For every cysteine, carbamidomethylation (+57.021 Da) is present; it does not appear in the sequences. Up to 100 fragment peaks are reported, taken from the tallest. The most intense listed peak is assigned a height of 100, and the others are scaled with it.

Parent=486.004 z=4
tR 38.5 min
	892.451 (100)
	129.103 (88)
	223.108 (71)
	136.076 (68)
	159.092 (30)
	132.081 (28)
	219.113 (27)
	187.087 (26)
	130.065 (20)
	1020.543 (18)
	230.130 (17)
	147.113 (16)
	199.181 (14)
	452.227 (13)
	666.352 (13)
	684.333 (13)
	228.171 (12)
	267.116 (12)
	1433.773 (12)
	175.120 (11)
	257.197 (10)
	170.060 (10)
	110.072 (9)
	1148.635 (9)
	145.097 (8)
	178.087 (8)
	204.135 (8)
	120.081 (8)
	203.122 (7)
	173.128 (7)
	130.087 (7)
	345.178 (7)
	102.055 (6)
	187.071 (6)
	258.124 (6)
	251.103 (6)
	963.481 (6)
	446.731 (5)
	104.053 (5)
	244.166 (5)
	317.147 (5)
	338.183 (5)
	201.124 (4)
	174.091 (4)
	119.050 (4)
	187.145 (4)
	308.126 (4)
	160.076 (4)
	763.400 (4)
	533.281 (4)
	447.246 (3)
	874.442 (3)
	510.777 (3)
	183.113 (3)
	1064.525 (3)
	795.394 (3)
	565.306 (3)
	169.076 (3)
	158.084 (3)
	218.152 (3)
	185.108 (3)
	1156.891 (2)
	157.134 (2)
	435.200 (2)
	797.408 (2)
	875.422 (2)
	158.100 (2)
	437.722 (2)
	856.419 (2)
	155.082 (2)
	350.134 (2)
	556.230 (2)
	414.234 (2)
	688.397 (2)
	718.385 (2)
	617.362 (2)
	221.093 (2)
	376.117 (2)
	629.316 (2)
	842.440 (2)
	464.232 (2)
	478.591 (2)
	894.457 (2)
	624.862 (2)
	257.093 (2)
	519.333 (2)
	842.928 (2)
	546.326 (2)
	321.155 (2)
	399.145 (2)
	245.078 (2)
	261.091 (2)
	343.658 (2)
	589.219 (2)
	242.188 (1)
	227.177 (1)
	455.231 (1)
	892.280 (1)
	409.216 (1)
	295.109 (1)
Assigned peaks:
  175.120 y1+ +R
  338.183 y2+ +Y
  452.227 y3+ +N
  565.306 y4+ +I
  666.352 y5+ +T
  795.394 y6+ +E
  892.451 y7+ +P
  446.731 y7++
  1020.543 y8+ +K
  510.777 y8++
  1148.635 y9+ +K
  1433.773 y12+ +GEV
  478.591 y12+++
  842.440 y14++ +SY
  258.124 b2+ +AW
  321.155 y2-NH3+
  435.200 y3-NH3+
  874.442 y7-H2O+
  875.422 y7-NH3+
  437.722 y7-H2O++
  629.316 b11-H2O++
  230.130 a2+
  308.126 SYG internal
  350.134 YGE internal
  414.234 GEVK internal
  102.055 imm(E)
  136.076 imm(Y)
  159.092 imm(W)
Peptide call: AWSYGEVKKPETINYR
How sure: firm
Close rivals: -
Modifications: none
Explained intensity: 39%
Bonds covered: 11 of 15
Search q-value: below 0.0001
Neutral mass: 1939.987 Da
Probable second peptide in the scan: YMVTAEDEMLKK (3+), giving y1+ 147.113, b2+ 295.109, y4+ 519.333, y6+ 763.400, y8+ 963.481, y9+ 1064.525

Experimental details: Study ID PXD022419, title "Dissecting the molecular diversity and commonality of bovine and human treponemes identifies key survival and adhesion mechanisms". Experimental condition: material: cell pellet. Protease used: trypsin. The mass spectrometer was Q Exactive.